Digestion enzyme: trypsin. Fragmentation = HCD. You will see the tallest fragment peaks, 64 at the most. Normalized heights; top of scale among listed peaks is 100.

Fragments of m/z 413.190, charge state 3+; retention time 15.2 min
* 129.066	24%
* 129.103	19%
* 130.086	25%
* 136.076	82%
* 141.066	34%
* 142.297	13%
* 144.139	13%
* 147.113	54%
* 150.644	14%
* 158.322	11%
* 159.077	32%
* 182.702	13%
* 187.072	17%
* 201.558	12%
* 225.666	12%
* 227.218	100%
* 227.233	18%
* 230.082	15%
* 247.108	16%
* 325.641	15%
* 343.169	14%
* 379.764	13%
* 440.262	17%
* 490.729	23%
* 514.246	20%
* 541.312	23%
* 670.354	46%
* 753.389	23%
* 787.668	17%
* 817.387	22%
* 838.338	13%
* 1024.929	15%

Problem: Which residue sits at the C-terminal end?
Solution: Lysine (K).

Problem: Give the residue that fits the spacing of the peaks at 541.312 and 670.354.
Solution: Gap of 129.042 observed, consistent with residue mass 129.043 for glutamate (E).

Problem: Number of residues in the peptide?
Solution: Its length is 11 residues.

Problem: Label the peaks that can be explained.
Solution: 147.11 [y1], 440.26 [y4], 541.31 [y5], 670.35 [y6], 817.39 [y7], 490.73 [y8++], 129.07 [b2], 129.10 [y1-H2O], 130.09 [y1-NH3], 753.39 [y7-CH4SO], 159.08 [internal-GE-CO], 187.07 [internal-GE], 136.08 [imm Y]

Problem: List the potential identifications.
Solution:
1. AGEYM[+15.9949]ETHGVK 0.99